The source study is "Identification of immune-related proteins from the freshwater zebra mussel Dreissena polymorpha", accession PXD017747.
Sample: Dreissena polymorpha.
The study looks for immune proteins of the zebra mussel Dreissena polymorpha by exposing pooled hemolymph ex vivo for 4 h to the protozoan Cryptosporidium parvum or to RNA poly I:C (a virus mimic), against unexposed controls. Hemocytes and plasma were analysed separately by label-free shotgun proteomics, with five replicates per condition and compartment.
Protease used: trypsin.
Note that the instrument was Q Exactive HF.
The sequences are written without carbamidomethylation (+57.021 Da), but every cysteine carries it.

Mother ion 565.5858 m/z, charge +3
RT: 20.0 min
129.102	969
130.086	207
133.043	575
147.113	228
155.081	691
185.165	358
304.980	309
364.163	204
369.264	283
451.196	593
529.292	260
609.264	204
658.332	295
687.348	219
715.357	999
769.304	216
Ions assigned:
y1 +K: 147.113
y3 +GC: 364.163
y4 +S: 451.196
y6 +GT: 609.264
y7 +C: 769.304
b3 +RVI: 369.264
b4 +C: 529.292
b5 +E: 658.332
b6 +G: 715.357
y1-18: 129.102
y1-17: 130.086
internal GP: 155.081
imm(C(cam)): 133.043
Suggested sequence: RVICEGPNCGTSGCK
How sure: 0.99
Next best: none in contention
Mods: only the fixed ones | Chemical formula: C65H111N23O24S3 | From protein: Uncharacterized protein (DPMN_031324, A0A9D4RH80) | Position in protein: 2171-2185 | Organism: Dreissena polymorpha | Stretches of unproven order: R1-I3, P7-N8, G10-T11, G13-C14